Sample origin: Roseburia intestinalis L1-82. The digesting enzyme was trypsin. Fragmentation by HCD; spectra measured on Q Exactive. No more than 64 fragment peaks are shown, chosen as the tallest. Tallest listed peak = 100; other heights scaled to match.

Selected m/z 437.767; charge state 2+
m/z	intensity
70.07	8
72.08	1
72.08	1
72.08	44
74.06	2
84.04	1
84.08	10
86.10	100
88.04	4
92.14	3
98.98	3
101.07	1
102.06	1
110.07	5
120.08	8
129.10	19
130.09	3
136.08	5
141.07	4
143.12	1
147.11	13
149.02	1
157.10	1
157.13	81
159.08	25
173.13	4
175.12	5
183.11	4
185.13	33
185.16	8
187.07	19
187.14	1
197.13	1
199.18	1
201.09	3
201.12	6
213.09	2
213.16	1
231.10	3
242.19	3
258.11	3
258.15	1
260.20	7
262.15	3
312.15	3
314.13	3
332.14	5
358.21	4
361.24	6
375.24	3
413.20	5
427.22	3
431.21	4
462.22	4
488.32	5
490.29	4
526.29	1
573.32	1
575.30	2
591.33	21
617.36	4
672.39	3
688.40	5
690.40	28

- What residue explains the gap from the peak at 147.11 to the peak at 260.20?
  That is a gap of 113.09, so it matches leucine or isoleucine (L/I) (residue mass 113.08).

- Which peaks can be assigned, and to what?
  {"147.11": "y1 +K", "260.20": "y2 +I", "361.24": "y3 +T", "490.29": "y4 +E", "591.33": "y5 +T", "690.40": "y6 +V", "185.13": "b2 +AL", "129.10": "y1-18", "130.09": "y1-17", "242.19": "y2-18", "573.32": "y5-18", "672.39": "y6-18", "157.13": "a2", "173.13": "VT-28 internal", "183.11": "VT-18 internal", "185.16": "LV-28 internal", "201.12": "VT internal", "213.09": "TE-18 internal", "213.16": "LV internal", "231.10": "TE internal", "314.13": "TET-18 internal", "332.14": "TET internal", "431.21": "VTET internal", "72.08": "immonium V", "74.06": "immonium T", "84.04": "immonium E-18", "84.08": "immonium K-17", "86.10": "immonium L/I", "102.06": "immonium E"}

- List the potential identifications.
  1. ALVTETIK: secure

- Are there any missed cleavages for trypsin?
  No, none.

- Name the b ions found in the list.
  b2.

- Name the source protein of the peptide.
  Purine nucleoside phosphorylase (ROSINTL182_06062, C7G838), residues 266 to 273; number of other genes with the same peptide: 1.

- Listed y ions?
  y1, y2, y3, y4, y5 and y6.